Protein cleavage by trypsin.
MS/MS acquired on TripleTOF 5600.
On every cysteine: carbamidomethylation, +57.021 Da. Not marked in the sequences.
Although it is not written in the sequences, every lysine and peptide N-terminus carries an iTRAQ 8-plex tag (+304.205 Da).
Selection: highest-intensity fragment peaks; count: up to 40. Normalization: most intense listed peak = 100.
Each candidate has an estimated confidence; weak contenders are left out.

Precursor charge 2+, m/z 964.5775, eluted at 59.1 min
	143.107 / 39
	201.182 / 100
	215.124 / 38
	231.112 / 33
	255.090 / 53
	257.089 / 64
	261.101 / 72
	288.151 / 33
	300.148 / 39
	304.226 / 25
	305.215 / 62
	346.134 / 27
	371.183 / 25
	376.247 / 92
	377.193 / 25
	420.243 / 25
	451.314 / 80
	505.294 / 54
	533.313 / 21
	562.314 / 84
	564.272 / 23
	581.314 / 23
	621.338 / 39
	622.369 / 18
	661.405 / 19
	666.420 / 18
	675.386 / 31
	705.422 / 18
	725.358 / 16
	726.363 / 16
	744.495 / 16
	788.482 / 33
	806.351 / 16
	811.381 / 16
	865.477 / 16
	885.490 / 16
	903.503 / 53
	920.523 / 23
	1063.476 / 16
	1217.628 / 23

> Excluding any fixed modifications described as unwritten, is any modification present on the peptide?
No, none.

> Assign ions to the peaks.
376.247: b1; 451.314: y1; 505.294: b2; 562.314: b3; 675.386: b4; 788.482: b5; 885.490: b6-H2O; 903.503: b6

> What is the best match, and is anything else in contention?
AEGILDVFQTVK (almost certain)

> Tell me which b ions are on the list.
b1, b2, b3, b4, b5 and b6.

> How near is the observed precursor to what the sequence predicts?
The m/z calculates to 964.5693, so the error is +8.5 ppm.

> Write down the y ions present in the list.
y1.

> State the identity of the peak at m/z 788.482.
You are looking at b5 at m/z 788.482, which corresponds to the first 5 residues (AEGIL), charge 1+.